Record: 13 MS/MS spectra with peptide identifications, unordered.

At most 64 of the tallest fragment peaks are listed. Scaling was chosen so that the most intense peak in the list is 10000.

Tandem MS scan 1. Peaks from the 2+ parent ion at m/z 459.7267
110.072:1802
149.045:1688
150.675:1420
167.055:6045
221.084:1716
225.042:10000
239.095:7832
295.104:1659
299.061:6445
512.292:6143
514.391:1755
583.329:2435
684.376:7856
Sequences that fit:
  SM(ox)TAHVTR (probable, 90%)
Precursor mass error: -0.1 ppm; Bond coverage: 3 of 7; Protein: Isochorismate synthase MenF (menF, Q9KQM2)
Ions assigned: 512.29 [y4+] | 583.33 [y5+] | 684.38 [y6+] | 110.07 [imm. H]

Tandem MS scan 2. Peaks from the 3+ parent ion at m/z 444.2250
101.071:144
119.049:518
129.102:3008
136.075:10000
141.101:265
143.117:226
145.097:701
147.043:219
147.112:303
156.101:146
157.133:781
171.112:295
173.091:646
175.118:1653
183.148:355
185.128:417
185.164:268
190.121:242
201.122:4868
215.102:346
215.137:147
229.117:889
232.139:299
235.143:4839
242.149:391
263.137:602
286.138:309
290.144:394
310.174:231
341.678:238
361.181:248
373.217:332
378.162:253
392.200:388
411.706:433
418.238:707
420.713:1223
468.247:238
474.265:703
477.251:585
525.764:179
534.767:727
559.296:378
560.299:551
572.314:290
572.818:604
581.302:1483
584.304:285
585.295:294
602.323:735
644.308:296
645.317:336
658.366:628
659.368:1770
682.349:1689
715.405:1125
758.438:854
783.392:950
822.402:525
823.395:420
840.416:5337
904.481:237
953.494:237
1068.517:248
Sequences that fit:
  YVDIGTTYKDR (confident, 99%)
Precursor mass error: -2.5 ppm; Bond coverage: 10 of 10; Protein: Periplasmic linker protein, putative (VC_1756, Q9KR86)
Ions assigned: 175.12 [y1+] | 290.14 [y2+] | 418.24 [y3+] | 581.30 [y4+] | 682.35 [y5+] | 341.68 [y5++] | 783.39 [y6+] | 392.20 [y6++] | 840.42 [y7+] | 420.71 [y7++] | 953.49 [y8+] | 477.25 [y8++] | 1068.52 [y9+] | 534.77 [y9++] | 584.30 [y10++] | 263.14 [b2+] | 378.16 [b3+] | 822.40 [y7-H2O+] | 823.40 [y7-NH3+] | 411.71 [y7-H2O++] | 468.25 [y8-H2O++] | 525.76 [y9-H2O++] | 235.14 [a2+] | 143.12 [internal IG-CO] | 171.11 [internal IG] | 201.12 [internal DI-CO] | 215.10 [internal VD] | 229.12 [internal DI] | 286.14 [internal DIG] | 136.08 [imm. Y]

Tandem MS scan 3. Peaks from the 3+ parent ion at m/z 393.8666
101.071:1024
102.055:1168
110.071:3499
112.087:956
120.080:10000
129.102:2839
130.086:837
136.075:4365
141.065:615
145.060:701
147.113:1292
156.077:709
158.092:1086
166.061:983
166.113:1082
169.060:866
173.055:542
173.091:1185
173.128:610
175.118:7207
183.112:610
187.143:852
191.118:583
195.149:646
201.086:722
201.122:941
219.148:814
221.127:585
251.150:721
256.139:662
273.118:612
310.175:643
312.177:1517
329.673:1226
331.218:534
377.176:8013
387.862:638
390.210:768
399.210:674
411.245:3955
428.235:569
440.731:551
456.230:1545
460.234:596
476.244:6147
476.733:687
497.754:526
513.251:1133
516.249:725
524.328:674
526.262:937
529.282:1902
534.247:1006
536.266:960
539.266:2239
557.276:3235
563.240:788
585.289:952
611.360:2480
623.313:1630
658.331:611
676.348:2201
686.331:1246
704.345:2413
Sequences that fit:
  RQGGGTFVSDR (confident, 99%)
Precursor mass error: -1.1 ppm; Bond coverage: 6 of 10; Protein: Pyruvate dehydrogenase complex repressor (VC_2415, Q9KPF3)
Ions assigned: 175.12 [y1+] | 377.18 [y3+] | 476.24 [y4+] | 623.31 [y5+] | 399.21 [b4+] | 456.23 [b5+] | 557.28 [b6+] | 704.35 [b7+] | 158.09 [y1-NH3+] | 273.12 [y2-NH3+] | 539.27 [b6-H2O+] | 686.33 [b7-H2O+] | 428.24 [a5+] | 529.28 [a6+] | 676.35 [a7+] | 387.86 [parent-H2O+++] | 101.07 [imm. Q] | 112.09 [imm. R-NH3] | 120.08 [imm. F]

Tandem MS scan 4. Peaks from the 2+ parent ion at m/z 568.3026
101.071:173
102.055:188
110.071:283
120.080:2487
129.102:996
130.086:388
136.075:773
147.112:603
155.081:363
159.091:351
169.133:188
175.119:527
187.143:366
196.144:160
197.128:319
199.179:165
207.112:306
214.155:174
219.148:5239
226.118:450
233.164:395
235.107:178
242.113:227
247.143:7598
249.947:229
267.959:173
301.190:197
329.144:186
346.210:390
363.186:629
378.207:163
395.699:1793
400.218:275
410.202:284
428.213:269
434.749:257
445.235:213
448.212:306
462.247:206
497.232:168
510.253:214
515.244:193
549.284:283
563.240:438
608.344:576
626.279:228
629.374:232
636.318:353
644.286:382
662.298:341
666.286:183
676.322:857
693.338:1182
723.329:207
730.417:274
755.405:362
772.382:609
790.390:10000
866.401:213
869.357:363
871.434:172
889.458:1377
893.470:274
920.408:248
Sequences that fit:
  VFVPGSSVSEK (confident, 99%)
Precursor mass error: -1.3 ppm; Bond coverage: 7 of 10; Protein: Transcriptional regulator, LacI family (VC_A0673, Q9KLR8)
Ions assigned: 147.11 [y1+] | 363.19 [y3+] | 549.28 [y5+] | 636.32 [y6+] | 693.34 [y7+] | 790.39 [y8+] | 395.70 [y8++] | 889.46 [y9+] | 445.24 [y9++] | 247.14 [b2+] | 346.21 [b3+] | 129.10 [y1-H2O+] | 130.09 [y1-NH3+] | 772.38 [y8-H2O+] | 510.25 [y10-NH3++] | 755.41 [b8-H2O+] | 219.15 [a2+] | 155.08 [internal PG] | 169.13 [internal VP-CO] | 197.13 [internal VP] | 242.11 [internal PGS] | 329.14 [internal PGSS] | 428.21 [internal PGSSV] | 515.24 [internal PGSSVS] | 102.06 [imm. E] | 120.08 [imm. F]

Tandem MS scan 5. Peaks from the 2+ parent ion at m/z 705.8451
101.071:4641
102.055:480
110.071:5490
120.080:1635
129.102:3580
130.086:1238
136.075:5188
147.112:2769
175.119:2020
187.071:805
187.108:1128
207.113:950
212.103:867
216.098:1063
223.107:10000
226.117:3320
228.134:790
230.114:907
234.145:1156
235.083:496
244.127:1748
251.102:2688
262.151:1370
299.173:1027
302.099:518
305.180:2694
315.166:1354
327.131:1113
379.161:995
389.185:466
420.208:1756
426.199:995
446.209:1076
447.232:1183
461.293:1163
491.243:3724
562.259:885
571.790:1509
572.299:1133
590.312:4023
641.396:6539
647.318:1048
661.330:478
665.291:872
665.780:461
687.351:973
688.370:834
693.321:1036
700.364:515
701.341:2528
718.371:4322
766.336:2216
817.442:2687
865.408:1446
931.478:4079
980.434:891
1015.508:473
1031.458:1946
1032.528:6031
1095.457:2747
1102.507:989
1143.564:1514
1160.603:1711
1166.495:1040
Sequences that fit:
  SYQTNVQVADASK (confident, 99%)
Precursor mass error: -2.1 ppm; Bond coverage: 11 of 12; Protein: Flagellar basal-body rod protein FlgC (VC_2199, Q9KQ08)
Ions assigned: 147.11 [y1+] | 234.15 [y2+] | 305.18 [y3+] | 420.21 [y4+] | 491.24 [y5+] | 590.31 [y6+] | 718.37 [y7+] | 817.44 [y8+] | 931.48 [y9+] | 1032.53 [y10+] | 1160.60 [y11+] | 251.10 [b2+] | 379.16 [b3+] | 693.32 [b6+] | 129.10 [y1-H2O+] | 130.09 [y1-NH3+] | 572.30 [y6-H2O+] | 700.36 [y7-H2O+] | 701.34 [y7-NH3+] | 1015.51 [y10-NH3+] | 1143.56 [y11-NH3+] | 571.79 [y11-H2O++] | 223.11 [a2+] | 187.07 [internal AD] | 212.10 [internal QT-H2O] | 216.10 [internal TN] | 228.13 [internal VQ] | 230.11 [internal QT] | 299.17 [internal QVA] | 315.17 [internal TNV] | 101.07 [imm. Q] | 136.08 [imm. Y]

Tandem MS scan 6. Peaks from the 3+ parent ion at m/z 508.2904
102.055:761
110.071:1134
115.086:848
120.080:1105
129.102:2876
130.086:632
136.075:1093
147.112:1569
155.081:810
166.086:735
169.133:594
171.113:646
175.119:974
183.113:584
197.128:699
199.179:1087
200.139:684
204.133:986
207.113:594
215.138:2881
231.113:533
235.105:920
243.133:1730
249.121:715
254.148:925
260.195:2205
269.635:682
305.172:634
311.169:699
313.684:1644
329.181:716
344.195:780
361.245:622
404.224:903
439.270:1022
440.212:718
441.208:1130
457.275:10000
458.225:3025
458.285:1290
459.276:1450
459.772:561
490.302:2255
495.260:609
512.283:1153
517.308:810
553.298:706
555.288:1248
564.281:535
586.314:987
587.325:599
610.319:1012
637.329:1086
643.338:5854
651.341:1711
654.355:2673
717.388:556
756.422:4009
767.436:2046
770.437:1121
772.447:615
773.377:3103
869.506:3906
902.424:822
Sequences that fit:
  TKNNPVIIGEPGVGK (confident, 99%)
Precursor mass error: -1.4 ppm; Bond coverage: 9 of 14; Protein: Chaperone protein ClpB (clpB, Q9KU18)
Ions assigned: 147.11 [y1+] | 204.13 [y2+] | 457.28 [y5+] | 586.31 [y6+] | 643.34 [y7+] | 756.42 [y8+] | 869.51 [y9+] | 344.20 [b3+] | 555.29 [b5+] | 654.36 [b6+] | 767.44 [b7+] | 129.10 [y1-H2O+] | 130.09 [y1-NH3+] | 441.21 [b4-NH3+] | 269.64 [b5-NH3++] | 637.33 [b6-NH3+] | 155.08 [internal PG] | 169.13 [internal PV-CO] | 171.11 [internal IG] | 197.13 [internal PV] | 254.15 [internal PGV] | 311.17 [internal NPV] | 102.06 [imm. E]

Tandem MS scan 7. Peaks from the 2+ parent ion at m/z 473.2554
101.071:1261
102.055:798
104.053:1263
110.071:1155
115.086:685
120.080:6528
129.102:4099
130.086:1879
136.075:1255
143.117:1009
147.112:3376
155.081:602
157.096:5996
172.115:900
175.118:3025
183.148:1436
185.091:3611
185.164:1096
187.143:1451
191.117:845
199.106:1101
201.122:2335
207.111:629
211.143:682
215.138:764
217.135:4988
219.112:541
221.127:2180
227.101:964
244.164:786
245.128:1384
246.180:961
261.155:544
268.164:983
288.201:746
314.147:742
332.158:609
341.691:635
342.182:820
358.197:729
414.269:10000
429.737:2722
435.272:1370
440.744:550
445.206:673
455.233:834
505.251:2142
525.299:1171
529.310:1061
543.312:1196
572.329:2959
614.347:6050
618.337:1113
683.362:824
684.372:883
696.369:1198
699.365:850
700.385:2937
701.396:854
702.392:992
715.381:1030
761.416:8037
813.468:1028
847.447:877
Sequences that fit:
  SPFAEPGIK (confident, 99%)
Precursor mass error: -0.5 ppm; Bond coverage: 6 of 8; Protein: 1-aminocyclopropane-1-carboxylate deaminase (VC_1743, Q9KR99)
Ions assigned: 147.11 [y1+] | 414.27 [y4+] | 543.31 [y5+] | 614.35 [y6+] | 761.42 [y7+] | 429.74 [y8++] | 185.09 [b2+] | 332.16 [b3+] | 129.10 [y1-H2O+] | 130.09 [y1-NH3+] | 525.30 [y5-H2O+] | 314.15 [b3-H2O+] | 157.10 [a2+] | 155.08 [internal PG] | 191.12 [internal FA-CO] | 199.11 [internal EP-CO] | 217.14 [internal PF-CO] | 219.11 [internal FA] | 227.10 [internal EP] | 245.13 [internal PF] | 268.16 [internal PGI] | 445.21 [internal PFAE] | 102.06 [imm. E] | 120.08 [imm. F]

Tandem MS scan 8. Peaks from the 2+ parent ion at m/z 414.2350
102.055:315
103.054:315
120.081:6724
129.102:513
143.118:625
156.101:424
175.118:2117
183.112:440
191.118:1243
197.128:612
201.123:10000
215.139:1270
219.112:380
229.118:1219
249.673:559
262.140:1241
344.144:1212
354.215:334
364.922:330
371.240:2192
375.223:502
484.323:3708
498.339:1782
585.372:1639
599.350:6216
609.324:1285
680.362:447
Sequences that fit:
  DIDLPVR (confident, 99%)
Precursor mass error: +0.7 ppm; Bond coverage: 4 of 6; Protein: Cys regulon transcriptional activator (VC_1907, Q9KQU1)
Ions assigned: 175.12 [y1+] | 371.24 [y3+] | 484.32 [y4+] | 599.35 [y5+] | 229.12 [b2+] | 344.14 [b3+] | 354.22 [y3-NH3+] | 201.12 [a2+] | 197.13 [internal PV]

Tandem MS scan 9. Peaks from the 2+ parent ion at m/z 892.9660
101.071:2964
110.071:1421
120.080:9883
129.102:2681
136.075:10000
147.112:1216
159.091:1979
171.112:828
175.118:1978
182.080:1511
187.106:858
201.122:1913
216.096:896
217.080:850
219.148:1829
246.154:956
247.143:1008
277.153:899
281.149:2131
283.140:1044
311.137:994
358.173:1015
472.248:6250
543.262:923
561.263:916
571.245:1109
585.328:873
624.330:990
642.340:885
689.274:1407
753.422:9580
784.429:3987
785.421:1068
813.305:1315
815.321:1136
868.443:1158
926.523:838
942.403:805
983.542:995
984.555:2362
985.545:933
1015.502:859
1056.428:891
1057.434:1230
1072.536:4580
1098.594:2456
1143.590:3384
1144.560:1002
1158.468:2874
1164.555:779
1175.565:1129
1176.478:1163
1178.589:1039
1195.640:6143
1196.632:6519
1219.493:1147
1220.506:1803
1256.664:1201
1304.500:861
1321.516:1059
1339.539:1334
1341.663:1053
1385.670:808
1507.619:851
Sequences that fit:
  VAGTAELAGFDPAIPEAR (confident, 99%)
Precursor mass error: +3.9 ppm; Bond coverage: 11 of 17; Protein: D-amino acid dehydrogenase (dadA, Q9KTV1)
Ions assigned: 175.12 [y1+] | 246.15 [y2+] | 472.25 [y4+] | 585.33 [y5+] | 753.42 [y7+] | 868.44 [y8+] | 1015.50 [y9+] | 1072.54 [y10+] | 1143.59 [y11+] | 1256.66 [y12+] | 171.11 [b2+] | 642.34 [b7+] | 358.17 [y3-NH3+] | 624.33 [b7-H2O+] | 120.08 [imm. F]

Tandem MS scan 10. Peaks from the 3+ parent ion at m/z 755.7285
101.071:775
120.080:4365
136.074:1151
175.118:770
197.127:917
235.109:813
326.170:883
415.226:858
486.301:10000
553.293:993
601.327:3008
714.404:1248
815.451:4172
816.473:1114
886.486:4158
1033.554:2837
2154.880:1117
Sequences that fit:
  ITEAGVYAADQLFATLDPTLR (probable, 90%)
Precursor mass error: -2.3 ppm; Bond coverage: 8 of 20; Protein: GTPase HflX (hflX, Q9KV10)
Ions assigned: 175.12 [y1+] | 486.30 [y4+] | 601.33 [y5+] | 714.40 [y6+] | 815.45 [y7+] | 886.49 [y8+] | 1033.55 [y9+] | 415.23 [b4+] | 197.13 [b2-H2O+] | 326.17 [b3-H2O+] | 553.29 [b6-H2O+] | 101.07 [imm. Q] | 120.08 [imm. F] | 136.07 [imm. Y]

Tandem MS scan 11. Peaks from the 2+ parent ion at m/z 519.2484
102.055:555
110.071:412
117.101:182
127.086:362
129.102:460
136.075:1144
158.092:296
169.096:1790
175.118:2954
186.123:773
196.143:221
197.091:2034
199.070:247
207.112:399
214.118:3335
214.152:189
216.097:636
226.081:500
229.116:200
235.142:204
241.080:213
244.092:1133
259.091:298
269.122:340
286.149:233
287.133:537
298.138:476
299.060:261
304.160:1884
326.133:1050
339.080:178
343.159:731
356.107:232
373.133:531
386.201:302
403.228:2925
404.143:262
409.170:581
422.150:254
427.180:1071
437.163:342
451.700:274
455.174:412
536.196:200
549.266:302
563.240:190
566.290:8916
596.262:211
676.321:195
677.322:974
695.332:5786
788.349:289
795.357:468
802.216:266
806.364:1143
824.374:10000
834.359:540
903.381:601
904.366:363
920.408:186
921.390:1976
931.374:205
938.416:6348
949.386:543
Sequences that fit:
  VNEEYVER (confident, 99%)
Precursor mass error: -0.3 ppm; Bond coverage: 7 of 7; Protein: ATP synthase subunit alpha (atpA, Q9KNH3)
Ions assigned: 175.12 [y1+] | 304.16 [y2+] | 403.23 [y3+] | 566.29 [y4+] | 695.33 [y5+] | 824.37 [y6+] | 938.42 [y7+] | 214.12 [b2+] | 343.16 [b3+] | 158.09 [y1-NH3+] | 286.15 [y2-H2O+] | 287.13 [y2-NH3+] | 386.20 [y3-NH3+] | 549.27 [y4-NH3+] | 677.32 [y5-H2O+] | 806.36 [y6-H2O+] | 920.41 [y7-H2O+] | 921.39 [y7-NH3+] | 197.09 [b2-NH3+] | 326.13 [b3-NH3+] | 455.17 [b4-NH3+] | 186.12 [a2+] | 216.10 [internal NE-CO] | 226.08 [internal NE-H2O] | 229.12 [internal VE] | 241.08 [internal EE-H2O] | 244.09 [internal NE] | 259.09 [internal EE] | 373.13 [internal NEE] | 536.20 [internal NEEY] | 102.06 [imm. E] | 136.08 [imm. Y]

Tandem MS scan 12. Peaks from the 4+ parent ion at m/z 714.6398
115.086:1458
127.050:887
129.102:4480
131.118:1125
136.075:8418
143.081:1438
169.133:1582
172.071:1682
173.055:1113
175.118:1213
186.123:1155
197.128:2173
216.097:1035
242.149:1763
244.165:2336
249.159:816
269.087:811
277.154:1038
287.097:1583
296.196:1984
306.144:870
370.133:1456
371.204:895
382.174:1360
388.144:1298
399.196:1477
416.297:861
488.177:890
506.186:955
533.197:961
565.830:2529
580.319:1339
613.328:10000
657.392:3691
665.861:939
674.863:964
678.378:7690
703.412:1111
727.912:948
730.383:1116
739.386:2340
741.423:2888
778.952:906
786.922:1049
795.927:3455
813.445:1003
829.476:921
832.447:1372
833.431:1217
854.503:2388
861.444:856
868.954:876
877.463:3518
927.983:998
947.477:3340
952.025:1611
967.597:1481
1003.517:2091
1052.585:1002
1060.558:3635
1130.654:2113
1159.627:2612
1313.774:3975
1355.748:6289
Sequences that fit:
  AAYSSGKPAIGVGAGNVPVVIDETADIKR (confident, 99%)
Precursor mass error: +3.9 ppm; Bond coverage: 12 of 28; Protein: Aldehyde-alcohol dehydrogenase (VC_2033, Q9KQG5)
Ions assigned: 175.12 [y1+] | 416.30 [y3+] | 703.41 [y6+] | 832.45 [y7+] | 947.48 [y8+] | 1060.56 [y9+] | 1355.75 [y12+] | 678.38 [y12++] | 727.91 [y13++] | 813.45 [y15++] | 143.08 [b2+] | 306.14 [b3+] | 1003.52 [b11+] | 868.95 [y17-NH3++] | 115.09 [a2+] | 242.15 [internal AIG] | 296.20 [internal VPV] | 136.08 [imm. Y]

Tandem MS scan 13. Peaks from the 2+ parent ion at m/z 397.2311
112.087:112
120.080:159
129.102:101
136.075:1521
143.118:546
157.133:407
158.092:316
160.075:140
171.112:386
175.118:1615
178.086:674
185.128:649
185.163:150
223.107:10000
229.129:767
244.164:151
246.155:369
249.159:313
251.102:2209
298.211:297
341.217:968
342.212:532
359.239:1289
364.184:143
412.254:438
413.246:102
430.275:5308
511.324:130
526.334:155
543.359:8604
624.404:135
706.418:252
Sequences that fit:
  SYLALAR (confident, 99%)
Precursor mass error: -2.2 ppm; Bond coverage: 6 of 6; Protein: DNA polymerase III subunit gamma/tau (dnaX, Q9KT51)
Ions assigned: 175.12 [y1+] | 246.16 [y2+] | 359.24 [y3+] | 430.28 [y4+] | 543.36 [y5+] | 706.42 [y6+] | 251.10 [b2+] | 364.18 [b3+] | 158.09 [y1-NH3+] | 229.13 [y2-NH3+] | 342.21 [y3-NH3+] | 413.25 [y4-NH3+] | 526.33 [y5-NH3+] | 223.11 [a2+] | 157.13 [internal LA-CO] | 185.13 [internal LA] | 298.21 [internal LAL] | 112.09 [imm. R-NH3] | 136.08 [imm. Y]

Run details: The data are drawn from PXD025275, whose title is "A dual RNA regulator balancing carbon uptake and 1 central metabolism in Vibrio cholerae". Derived from Vibrio cholerae O1 biovar El Tor str. N16961. Sample details: material: cell lysate immunoprecipitate; genotype: wild type with SPA-tagged vcdP over-expression plasmid; treatment: anti-FLAG pull-down; medium: LB; time: mid-log phase. The digest was prepared with trypsin. How were the spectra acquired? On Q Exactive Plus, using HCD.